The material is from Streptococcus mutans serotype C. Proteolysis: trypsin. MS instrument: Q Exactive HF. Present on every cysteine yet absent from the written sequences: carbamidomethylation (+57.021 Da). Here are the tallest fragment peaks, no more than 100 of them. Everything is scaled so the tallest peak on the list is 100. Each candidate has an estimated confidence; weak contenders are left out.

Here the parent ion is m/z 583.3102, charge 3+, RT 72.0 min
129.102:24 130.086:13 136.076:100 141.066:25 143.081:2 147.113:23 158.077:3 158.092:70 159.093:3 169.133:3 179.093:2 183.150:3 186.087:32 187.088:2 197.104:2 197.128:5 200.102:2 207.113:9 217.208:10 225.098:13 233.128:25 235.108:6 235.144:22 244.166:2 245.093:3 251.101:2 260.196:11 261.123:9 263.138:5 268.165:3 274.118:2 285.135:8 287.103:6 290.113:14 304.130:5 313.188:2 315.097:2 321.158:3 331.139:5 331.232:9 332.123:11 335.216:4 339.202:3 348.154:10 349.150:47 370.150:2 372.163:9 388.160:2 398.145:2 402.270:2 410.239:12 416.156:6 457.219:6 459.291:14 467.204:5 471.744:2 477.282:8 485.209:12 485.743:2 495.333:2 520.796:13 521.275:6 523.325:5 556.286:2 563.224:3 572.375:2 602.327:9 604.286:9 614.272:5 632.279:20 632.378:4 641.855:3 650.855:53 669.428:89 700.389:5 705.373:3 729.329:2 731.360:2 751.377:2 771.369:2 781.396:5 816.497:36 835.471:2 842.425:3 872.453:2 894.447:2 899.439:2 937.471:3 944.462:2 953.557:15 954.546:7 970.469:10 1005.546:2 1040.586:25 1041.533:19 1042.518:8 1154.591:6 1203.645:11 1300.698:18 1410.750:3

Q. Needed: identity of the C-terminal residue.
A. Lysine (K).

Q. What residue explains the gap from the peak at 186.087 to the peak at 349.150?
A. A gap of 163.063 fits tyrosine (Y), residue mass 163.063.

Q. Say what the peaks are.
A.
129.10	y(1)-H2O
130.09	y(1)-NH3
136.08	immonium Y
143.08	internal AA
147.11	y(1)
158.09	a(2)
169.13	internal VP-CO
186.09	b(2)
197.10	internal SH-CO
197.13	internal VP
200.10	internal GAA
207.11	internal AY-CO
225.10	internal SH
233.13	internal PY-CO
235.11	internal AY
235.14	internal YV-CO
251.10	internal YS
260.20	y(2)
261.12	internal PY
263.14	internal YV
268.17	internal PIG
285.14	internal HF
313.19	internal IGAA
321.16	a(3)
331.14	b(3)-H2O
331.23	y(3)
332.12	b(3)-NH3
335.22	y(7) 2+
339.20	internal PIGA
348.15	internal PYS
349.15	b(3)
370.15	internal YSH-H2O
372.16	internal SHF
388.16	internal YSH
402.27	y(4)
410.24	internal PIGAA
459.29	y(5)
477.28	y(9) 2+
520.80	y(10) 2+
523.33	internal PIGAAL
572.38	y(6)
602.33	y(11) 2+
632.28	internal PYSHF
641.86	y(12)-H2O 2+
650.86	y(12) 2+
669.43	y(7)
700.39	y(13) 2+
729.33	internal PYSHFP
816.50	y(8)
953.56	y(9)
1040.59	y(10)
1203.65	y(11)
1300.70	y(12)

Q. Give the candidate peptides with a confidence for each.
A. NAYVPYSHFPIGAALK
Confidence: secure
Close rivals: none close

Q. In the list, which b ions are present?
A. b2 and b3.

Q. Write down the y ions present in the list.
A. y1, y2, y3, y4, y5, y6, y7, y8, y9, y10, y11, y12 and y13.

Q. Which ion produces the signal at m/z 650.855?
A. Ion: y(12) 2+. m/z: 650.855. Corresponds to the last 12 residues (PYSHFPIGAALK), charge 2+.